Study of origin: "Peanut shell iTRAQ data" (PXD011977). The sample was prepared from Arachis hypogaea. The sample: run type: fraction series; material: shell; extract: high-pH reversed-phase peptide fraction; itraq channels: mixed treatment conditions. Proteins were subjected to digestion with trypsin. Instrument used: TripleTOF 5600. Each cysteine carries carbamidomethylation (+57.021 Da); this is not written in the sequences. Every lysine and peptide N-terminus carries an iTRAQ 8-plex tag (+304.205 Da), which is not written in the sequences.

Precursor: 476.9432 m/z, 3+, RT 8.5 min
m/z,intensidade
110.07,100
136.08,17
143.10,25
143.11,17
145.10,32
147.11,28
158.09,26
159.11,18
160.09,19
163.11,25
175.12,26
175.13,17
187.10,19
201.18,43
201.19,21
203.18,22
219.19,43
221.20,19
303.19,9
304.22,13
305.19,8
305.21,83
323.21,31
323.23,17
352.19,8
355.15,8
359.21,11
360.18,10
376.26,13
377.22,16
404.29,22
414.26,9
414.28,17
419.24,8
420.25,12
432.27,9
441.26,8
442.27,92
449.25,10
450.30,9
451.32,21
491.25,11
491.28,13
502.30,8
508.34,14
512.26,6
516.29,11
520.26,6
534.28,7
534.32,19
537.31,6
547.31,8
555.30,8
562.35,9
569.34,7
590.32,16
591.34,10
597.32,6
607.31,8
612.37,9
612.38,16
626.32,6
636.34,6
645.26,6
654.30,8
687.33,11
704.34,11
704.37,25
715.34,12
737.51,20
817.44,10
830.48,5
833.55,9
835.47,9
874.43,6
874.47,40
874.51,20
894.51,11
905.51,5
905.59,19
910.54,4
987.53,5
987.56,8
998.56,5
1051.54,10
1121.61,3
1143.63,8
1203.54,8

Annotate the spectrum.
110.07 is immonium H, 442.27 is b1, 305.21 is intact tag, 874.47 is y8, 158.09 is y1-NH3, 175.12 is y1, 704.37 is y6, 414.28 is a1, 612.38 is b3, 377.22 is y3, 590.32 is y5, 420.25 is b5(2+), 359.21 is y3-H2O, 687.33 is y6-NH3, 491.25 is y4, 360.18 is y3-NH3, 817.44 is y7, 987.56 is y9

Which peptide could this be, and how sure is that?
HIGINVNTTR
Confidence: 99%

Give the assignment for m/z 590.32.
The ion y5 gives the peak at m/z 590.32; it corresponds to the last 5 residues (VNTTR), charge 1+.

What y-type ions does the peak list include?
y1, y3, y4, y5, y6, y7, y8 and y9.

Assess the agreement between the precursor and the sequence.
From the calculated m/z, 476.9457, an error of -5.2 ppm follows.